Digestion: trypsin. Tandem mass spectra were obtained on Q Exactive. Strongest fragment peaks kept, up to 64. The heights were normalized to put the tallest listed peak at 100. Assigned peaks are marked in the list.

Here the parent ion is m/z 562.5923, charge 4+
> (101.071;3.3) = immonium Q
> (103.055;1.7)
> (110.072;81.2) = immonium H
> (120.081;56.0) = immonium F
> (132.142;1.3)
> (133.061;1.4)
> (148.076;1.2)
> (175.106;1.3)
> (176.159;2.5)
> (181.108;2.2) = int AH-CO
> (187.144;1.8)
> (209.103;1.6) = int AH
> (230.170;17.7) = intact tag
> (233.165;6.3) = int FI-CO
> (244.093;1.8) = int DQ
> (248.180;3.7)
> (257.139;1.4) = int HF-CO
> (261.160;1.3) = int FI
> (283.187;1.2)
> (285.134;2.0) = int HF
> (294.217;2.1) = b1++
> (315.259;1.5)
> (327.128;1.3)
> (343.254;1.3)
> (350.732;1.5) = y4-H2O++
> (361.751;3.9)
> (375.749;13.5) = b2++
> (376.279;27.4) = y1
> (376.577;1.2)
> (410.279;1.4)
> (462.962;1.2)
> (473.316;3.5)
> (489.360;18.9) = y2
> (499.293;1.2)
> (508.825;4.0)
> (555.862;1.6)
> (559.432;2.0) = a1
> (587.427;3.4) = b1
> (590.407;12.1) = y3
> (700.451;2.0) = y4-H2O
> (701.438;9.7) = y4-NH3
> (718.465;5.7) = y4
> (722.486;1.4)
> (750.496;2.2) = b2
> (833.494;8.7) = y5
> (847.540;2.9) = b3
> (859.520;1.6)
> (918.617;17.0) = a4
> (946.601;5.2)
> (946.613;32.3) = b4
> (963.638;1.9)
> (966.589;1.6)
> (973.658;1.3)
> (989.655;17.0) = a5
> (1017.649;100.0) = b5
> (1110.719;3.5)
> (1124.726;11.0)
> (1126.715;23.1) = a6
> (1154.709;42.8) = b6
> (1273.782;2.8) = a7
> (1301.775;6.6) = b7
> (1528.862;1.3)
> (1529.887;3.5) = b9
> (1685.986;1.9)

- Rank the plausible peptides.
  (tmt)-K(tmt)YPVAHFIDQTLK(tmt)
Assignment confidence: confident